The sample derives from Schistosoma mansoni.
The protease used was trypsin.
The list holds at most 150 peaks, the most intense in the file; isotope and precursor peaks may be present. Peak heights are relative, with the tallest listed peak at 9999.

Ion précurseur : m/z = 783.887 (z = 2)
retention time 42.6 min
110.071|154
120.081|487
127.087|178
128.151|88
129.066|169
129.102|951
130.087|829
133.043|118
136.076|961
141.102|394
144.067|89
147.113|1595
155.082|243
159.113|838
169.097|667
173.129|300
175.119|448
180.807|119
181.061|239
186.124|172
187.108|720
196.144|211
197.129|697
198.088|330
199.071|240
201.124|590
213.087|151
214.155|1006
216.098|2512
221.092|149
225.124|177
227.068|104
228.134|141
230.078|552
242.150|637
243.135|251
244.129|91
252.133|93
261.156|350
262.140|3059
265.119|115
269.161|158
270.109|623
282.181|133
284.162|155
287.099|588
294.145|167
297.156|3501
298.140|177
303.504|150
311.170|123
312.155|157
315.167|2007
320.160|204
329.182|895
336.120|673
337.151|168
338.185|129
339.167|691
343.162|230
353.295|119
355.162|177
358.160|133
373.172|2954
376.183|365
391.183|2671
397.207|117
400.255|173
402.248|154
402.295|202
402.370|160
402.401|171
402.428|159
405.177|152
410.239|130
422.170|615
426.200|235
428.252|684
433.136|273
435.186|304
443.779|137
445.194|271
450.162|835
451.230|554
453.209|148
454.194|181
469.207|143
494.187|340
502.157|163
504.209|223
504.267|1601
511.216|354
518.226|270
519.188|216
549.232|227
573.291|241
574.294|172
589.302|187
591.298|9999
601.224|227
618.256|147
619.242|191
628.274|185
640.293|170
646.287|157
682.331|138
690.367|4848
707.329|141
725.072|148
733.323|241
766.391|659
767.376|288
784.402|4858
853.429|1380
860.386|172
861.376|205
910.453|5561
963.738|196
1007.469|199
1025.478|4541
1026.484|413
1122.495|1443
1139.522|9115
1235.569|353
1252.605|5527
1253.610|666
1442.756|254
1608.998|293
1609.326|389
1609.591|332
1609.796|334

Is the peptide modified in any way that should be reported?
No, there is none to report.

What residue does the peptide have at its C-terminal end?
Lysine, symbol K.

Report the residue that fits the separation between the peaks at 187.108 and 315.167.
The spacing comes out at 128.059. That corresponds to glutamine (Q), residue mass 128.059.

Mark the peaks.
591.30: y_5 | 1139.52: y_10 | 910.45: y_8 | 1252.61: y_11 | 690.37: y_6 | 1025.48: y_9 | 297.16: b_3-H2O | 262.14: y_2 | 373.17: y_3-H2O | 391.18: y_3 | 216.10: internal SQ | 315.17: b_3 | 504.27: y_4 | 147.11: y_1 | 1122.50: y_10-NH3 | 853.43: y_7 | 214.16: internal QL-CO | 136.08: Imm-Y | 129.10: y_1-H2O | 329.18: internal SQL | 159.11: a_2 | 450.16: internal NDGY | 130.09: y_1-NH3 | 187.11: b_2 | 428.25: b_4 | 336.12: internal DGY | 169.10: b_2-H2O | 1253.61: y_11 M+1 | 242.15: internal QL | 201.12: internal SI | 287.10: internal NDG | 230.08: internal ND | 1026.48: y_9 M+1 | 1235.57: y_11-NH3 | 198.09: internal SQ-H2O | 435.19: internal DGYV | 173.13: internal SI-CO | 445.19: internal SIED | 243.14: internal IE | 573.29: y_5-H2O | 343.16: internal LND | 320.16: internal GYV | 1007.47: y_9-H2O | 225.12: internal IE-H2O | 298.14: b_3-NH3 | 400.26: a_4 | 574.29: y_5-H2O M+1 | 860.39: b_8-NH3 | 640.29: b_6-NH3 | 221.09: internal GY | 228.13: internal LN | 358.16: internal IED | 410.24: b_4-H2O | 311.17: internal SQL-H2O | 244.13: y_2-H2O

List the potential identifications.
#1 VSQLNDGYVSIEDK, probability 99%

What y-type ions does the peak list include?
y1, y2, y3, y4, y5, y6, y7, y8, y9, y10 and y11.